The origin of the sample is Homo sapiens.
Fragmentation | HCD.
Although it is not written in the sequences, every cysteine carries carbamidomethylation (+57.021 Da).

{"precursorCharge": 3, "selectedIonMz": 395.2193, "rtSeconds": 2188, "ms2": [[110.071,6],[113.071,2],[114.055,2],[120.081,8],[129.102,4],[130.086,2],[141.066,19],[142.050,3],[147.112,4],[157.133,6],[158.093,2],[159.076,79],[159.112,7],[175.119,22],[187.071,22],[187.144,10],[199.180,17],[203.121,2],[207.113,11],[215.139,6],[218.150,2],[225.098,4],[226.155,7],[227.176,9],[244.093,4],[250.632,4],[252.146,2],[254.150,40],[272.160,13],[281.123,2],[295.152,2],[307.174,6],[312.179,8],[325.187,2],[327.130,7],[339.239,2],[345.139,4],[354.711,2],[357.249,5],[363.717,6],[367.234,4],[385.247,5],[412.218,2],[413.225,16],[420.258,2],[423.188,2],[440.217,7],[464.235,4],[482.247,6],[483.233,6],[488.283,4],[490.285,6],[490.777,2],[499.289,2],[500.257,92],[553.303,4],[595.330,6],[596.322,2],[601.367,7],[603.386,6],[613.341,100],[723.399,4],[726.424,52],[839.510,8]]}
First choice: DAGTLLLSTHR 0.99
Mods: none
Theoretical neutral mass: 1182.6357 Da
Error: +0.3 ppm
Intensity explained: 82%
Source protein: Vacuolar protein-sorting-associated protein 36 (VPS36, Q86VN1)
Protein positions: 36-46
Labelled peaks: 175.119 y1, 312.179 y2, 413.225 y3, 500.257 y4, 250.632 y4++, 613.341 y5, 307.174 y5++, 726.424 y6, 363.717 y6++, 839.510 y7, 420.258 y7++, 499.289 y9++, 187.071 b2, 244.093 b3, 345.139 b4, 158.093 y1-NH3, 295.152 y2-NH3, 482.247 y4-H2O, 483.233 y4-NH3, 595.330 y5-H2O, 354.711 y6-H2O++, 490.285 y9-H2O++, 490.777 y9-NH3++, 327.130 b4-H2O, 440.217 b5-H2O, 553.303 b6-H2O, 159.076 a2, 187.144 internal TL-CO, 199.180 internal LL-CO, 215.139 internal TL, 227.176 internal LL, 254.150 internal GTL-H2O, 272.160 internal GTL, 385.247 internal GTLL, 110.071 Imm-H